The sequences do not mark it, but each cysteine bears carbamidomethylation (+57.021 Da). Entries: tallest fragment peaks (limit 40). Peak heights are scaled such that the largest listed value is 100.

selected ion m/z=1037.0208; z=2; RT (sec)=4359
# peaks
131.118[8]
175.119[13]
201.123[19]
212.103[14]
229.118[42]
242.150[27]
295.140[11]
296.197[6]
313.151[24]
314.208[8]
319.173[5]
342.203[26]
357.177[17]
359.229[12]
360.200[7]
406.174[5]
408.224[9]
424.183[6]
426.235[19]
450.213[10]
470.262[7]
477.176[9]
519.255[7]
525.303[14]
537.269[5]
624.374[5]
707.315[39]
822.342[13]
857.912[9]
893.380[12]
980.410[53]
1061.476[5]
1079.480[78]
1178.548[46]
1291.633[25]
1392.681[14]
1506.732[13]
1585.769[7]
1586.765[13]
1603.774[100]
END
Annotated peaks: 175.119 (y1+), 319.173 (y3+), 450.213 (y4+), 707.315 (y6+), 822.342 (y7+), 893.380 (y8+), 980.410 (y9+), 1079.480 (y10+), 1178.548 (y11+), 1291.633 (y12+), 1392.681 (y13+), 1506.732 (y14+), 1603.774 (y15+), 229.118 (b2+), 342.203 (b3+), 470.262 (b4+), 1061.476 (y10-H2O+), 1585.769 (y15-H2O+), 857.912 (y16-NH3++), 201.123 (a2+), 314.208 (a3+), 212.103 (PN internal), 242.150 (IQ internal), 295.140 (PNT-H2O internal), 313.151 (PNT internal), 357.177 (DIQ internal), 426.235 (PNTL internal), 525.303 (PNTLV internal), 624.374 (PNTLVV internal), 1586.765 (y15-H2O+ M+1)
Match: IDIQPNTLVVSADQEMSGR
Reliability: near certain
Alternative assignments: none close
Modifications: none
Formula: C86H145N25O32S
Mass error: +3.0 ppm
Explained intensity: 90%
Bonds covered: 15 of 18
Protein match: Synaptopodin (SYNPO, Q8N3V7)
Protein positions: 438-456
Order not fixed by the main ion series: I1-D2, Q14-E15, S17-G18

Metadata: The sample originates from Homo sapiens. Fragmentation mode: HCD.